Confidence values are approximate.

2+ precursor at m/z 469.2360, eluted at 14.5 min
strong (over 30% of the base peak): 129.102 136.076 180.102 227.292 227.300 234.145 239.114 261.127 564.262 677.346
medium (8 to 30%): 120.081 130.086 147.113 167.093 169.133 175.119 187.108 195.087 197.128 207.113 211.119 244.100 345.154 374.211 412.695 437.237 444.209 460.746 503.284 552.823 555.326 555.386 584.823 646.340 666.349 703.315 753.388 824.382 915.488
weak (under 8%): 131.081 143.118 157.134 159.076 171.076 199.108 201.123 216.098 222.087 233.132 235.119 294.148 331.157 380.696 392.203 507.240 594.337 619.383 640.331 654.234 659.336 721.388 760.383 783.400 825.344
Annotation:
129.102 → y1-H2O+
130.086 → y1-NH3+
147.113 → y1+
197.128 → b2-CH4SO+
216.098 → internal GGT
233.132 → a2+
234.145 → y2+
261.127 → b2+
374.211 → b3+
380.696 → y8-CH4SO++
412.695 → y8++
437.237 → precursor-CH4SO++
507.240 → y5+
564.262 → y6+
640.331 → b7-CH4SO+
659.336 → y7-H2O+
677.346 → y7+
760.383 → y8-CH4SO+
824.382 → y8+
Interpretation: LM[+15.9949]LGGTDSK (high)
Elemental formula: C38H68N10O15S; Monoisotopic mass: 936.4586 Da; Precursor mass error: -1.3 ppm; Bonds covered: 6 of 8; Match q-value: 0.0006; From protein: Cathepsin D (CTSD, P07339); Protein positions: 245-253; Protein's organism: Homo sapiens; Measured neutral mass: 936.457 Da; Order taken from the database: G5-D7

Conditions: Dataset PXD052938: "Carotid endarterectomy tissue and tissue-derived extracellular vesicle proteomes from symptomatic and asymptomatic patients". Source organism: Homo sapiens. Digestion: trypsin. Fragmentation was carried out by HCD, with Orbitrap Exploris 480 as the instrument.